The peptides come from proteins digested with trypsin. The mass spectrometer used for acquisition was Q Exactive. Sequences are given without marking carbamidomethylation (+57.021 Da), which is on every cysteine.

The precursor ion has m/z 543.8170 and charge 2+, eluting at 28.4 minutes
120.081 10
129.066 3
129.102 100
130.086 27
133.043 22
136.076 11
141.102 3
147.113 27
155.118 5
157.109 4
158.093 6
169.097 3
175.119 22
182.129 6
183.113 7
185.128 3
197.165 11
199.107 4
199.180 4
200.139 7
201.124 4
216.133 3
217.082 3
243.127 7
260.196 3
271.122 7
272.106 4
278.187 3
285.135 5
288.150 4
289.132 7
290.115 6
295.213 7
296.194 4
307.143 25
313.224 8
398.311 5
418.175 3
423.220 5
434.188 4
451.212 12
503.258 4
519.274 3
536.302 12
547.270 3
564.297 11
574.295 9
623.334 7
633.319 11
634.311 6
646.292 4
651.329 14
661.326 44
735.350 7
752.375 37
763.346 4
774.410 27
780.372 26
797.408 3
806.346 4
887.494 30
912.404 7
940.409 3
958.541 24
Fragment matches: 175.119 [y1+ +R], 503.258 [y4+ +AQE], 574.295 [y5+ +A], 661.326 [y6+ +S], 774.410 [y7+ +I], 887.494 [y8+ +L], 958.541 [y9+ +A], 200.139 [b2+ +KA], 313.224 [b3+ +L], 157.109 [y1-H2O+], 158.093 [y1-NH3+], 182.129 [b2-H2O+], 183.113 [b2-NH3+], 295.213 [b3-H2O+], 296.194 [b3-NH3+]
First choice: KALISAAQER 99%
Error: +0.1 ppm; Intensity explained: 29%; Bond coverage: 7 of 9; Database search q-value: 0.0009; Precursor neutral mass: 1085.619 Da; Residues the ladder does not order: A7-E9